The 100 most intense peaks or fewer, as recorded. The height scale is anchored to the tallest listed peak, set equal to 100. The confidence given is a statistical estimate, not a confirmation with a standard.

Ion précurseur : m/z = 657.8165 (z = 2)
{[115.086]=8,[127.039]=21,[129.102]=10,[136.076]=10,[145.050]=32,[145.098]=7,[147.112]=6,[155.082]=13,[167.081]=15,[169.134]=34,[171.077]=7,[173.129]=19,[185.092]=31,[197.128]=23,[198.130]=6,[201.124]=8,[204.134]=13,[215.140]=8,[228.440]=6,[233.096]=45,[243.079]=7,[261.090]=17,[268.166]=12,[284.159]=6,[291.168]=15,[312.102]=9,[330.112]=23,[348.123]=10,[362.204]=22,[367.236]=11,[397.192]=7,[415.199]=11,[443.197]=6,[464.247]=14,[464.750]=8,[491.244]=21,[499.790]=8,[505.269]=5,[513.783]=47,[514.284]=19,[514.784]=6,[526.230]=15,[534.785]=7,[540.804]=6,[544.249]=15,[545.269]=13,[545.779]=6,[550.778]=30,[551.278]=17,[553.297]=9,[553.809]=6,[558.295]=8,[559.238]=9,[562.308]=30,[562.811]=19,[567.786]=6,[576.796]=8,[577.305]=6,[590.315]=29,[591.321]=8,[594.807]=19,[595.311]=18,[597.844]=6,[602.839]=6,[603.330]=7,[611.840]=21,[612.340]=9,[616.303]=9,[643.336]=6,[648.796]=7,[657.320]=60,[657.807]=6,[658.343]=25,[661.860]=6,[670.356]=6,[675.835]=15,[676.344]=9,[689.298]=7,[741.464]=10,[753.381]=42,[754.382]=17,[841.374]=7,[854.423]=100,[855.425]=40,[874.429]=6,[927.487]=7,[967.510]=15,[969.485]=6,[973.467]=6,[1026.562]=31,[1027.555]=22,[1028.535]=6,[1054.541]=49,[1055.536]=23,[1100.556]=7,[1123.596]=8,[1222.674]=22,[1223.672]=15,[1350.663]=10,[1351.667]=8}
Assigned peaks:
mz,ion
147.112,y1 +K
204.134,y2 +G
291.168,y3 +S
362.204,y4 +A
491.244,y5 +E
590.315,y6 +V
753.381,y7 +Y
854.423,y8 +T
967.510,y9 +I
1054.541,y10 +S
261.090,b2 +EM
348.123,b3 +S
129.102,y1-H2O
243.079,b2-H2O
330.112,b3-H2O
443.197,b4-H2O
544.249,b5-H2O
233.096,a2
136.076,imm. Y
591.321,y6 iso1
754.382,y7 iso1
855.425,y8 iso1
1055.536,y10 iso1
Likeliest peptide: EMSITYVEASGK (prob. 99%)
PTMs: none; Chemical formula: C56H91N13O21S; Monoisotopic mass: 1313.6173 Da; Mass error: +0.9 ppm; Matched intensity: 35%; Backbone bonds with an ion: 10 of 11; Species: Rattus norvegicus; Precursor neutral mass: 1313.618 Da; Residues whose order the peaks leave open: E1-M2

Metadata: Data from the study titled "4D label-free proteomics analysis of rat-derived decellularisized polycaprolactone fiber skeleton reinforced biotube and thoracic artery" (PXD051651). Species of origin: Rattus norvegicus. The study profiles the proteins in two decellularized rat-derived scaffolds to judge their capacity to induce vascular regeneration as vascular grafts. It compares a decellularized polycaprolactone fiber skeleton reinforced biotube with decellularized thoracic artery using label-free proteomics. Conditions of this sample: material: decellularized polycaprolactone fiber reinforced biotube. The protein sample was treated with trypsin for digestion. Tandem mass spectra were obtained on Orbitrap Fusion by means of HCD fragmentation.